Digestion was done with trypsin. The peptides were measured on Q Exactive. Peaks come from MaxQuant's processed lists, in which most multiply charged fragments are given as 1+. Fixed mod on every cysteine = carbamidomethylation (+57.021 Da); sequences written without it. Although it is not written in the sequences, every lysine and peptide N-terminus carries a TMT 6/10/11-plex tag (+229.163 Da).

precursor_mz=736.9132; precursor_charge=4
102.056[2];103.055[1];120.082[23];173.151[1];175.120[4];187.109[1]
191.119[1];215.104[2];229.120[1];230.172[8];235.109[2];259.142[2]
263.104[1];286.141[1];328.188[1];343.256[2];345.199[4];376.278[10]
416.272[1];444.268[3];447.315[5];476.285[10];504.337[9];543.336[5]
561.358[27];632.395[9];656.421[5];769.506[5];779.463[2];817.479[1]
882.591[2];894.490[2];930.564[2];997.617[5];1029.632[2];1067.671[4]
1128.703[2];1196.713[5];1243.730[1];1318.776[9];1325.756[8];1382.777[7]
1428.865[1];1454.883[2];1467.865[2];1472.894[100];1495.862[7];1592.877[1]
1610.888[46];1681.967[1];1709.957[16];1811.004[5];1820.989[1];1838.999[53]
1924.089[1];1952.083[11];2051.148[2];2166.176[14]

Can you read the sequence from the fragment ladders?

The precursor ion (m/z 736.9132, charge 4+) has a neutral mass of 2943.624 Da.

y fragments, read from the C-terminus, starting with one water and one proton (19.018):
y1 376.278: +357.260 = K(+229.16)
y2 447.315: +71.037 = A
y3 504.337: +57.022 = G
y4 561.358: +57.021 = G
y5 632.395: +71.037 = A
y6 779.463: +147.068 = F
y7 894.490: +115.027 = D
Step from the last y ion to MH+: 2050.14 = a gap that this step does not resolve

b series from the N-terminal end, starting value H+ (1.007):
b1 343.256: +342.249 = L/I with the terminal +229.16
b(n) 1067.671: +724.415 = a gap that this step does not resolve
b(n) 1196.713: +129.042 = E
b(n) 1325.756: +129.043 = E
b(n) 1382.777: +57.021 = G
b(n) 1495.862: +113.085 = L/I
b(n) 1610.888: +115.026 = D
b(n) 1709.957: +99.069 = V
b(n) 1838.999: +129.042 = E
b(n) 1952.083: +113.084 = L/I
b(n) 2051.148: +99.065 = V
b(n) 2166.176: +115.028 = D

What the steps support is L{724.415}EEGLDVELVDFAGGAK; they leave the rest open. Each L may be isoleucine.

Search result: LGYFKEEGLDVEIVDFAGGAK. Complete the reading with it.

724.415 = GYFK[TMT6plex] (calculated 724.411)
Peptide mass: 2943.620 Da (calculated).

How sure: 0.99
Fragment ions: immonium E 102.056; immonium F 120.082; int DV-CO 187.109; int DV 215.104; int LD 229.120; intact tag 230.172; int DF-CO 235.109; int DF 263.104; int GLD 286.141; int LDV 328.188; b1 343.256; y1 376.278; y2 447.315; y3 504.337; y4 561.358; y5 632.395; y6 779.463; y7 894.490; b5 1067.671; b6 1196.713; b7 1325.756; b8 1382.777; a9 1467.865; b9 1495.862; b10-H2O 1592.877; b10 1610.888; a11 1681.967; b11 1709.957; a12 1811.004; b12-H2O 1820.989; b12 1838.999; a13 1924.089; b13 1952.083; b14 2051.148; b15 2166.176